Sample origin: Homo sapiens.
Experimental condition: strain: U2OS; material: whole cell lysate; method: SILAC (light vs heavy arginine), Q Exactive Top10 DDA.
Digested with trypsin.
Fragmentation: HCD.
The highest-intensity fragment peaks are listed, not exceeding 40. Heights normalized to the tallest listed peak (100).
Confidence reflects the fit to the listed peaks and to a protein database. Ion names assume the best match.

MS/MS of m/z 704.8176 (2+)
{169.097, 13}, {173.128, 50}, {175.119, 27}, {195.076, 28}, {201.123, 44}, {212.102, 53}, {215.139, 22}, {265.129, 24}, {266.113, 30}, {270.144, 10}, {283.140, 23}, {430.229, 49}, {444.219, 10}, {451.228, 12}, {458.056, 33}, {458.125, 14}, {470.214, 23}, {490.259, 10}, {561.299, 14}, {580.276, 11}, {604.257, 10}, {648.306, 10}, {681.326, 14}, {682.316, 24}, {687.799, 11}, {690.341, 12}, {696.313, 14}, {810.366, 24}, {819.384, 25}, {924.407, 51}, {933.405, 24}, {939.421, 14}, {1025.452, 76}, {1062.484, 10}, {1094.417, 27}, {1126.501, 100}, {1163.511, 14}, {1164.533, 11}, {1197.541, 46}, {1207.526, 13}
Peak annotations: int. PA 169.10 | y1 175.12 | b2-NH3 195.08 | b2 212.10 | b3-H2O 265.13 | b3-NH3 266.11 | int. PAT 270.14 | b3 283.14 | y3 451.23 | y4 580.28 | y5 681.33 | precursor-NH3(2+) 696.31 | y6 810.37 | y7 924.41 | y8 1025.45 | y9 1126.50 | y10 1197.54
Candidate peptides: {"NPATTNQ(+0.98)TEFER": "fairly confident"}
Formula: C58H89N17O24 | Theoretical neutral mass: 1407.6266 Da | Intensity explained: 54% | Bond coverage: 9 of 11 | Species: Homo sapiens | Measured neutral mass: 1407.621 Da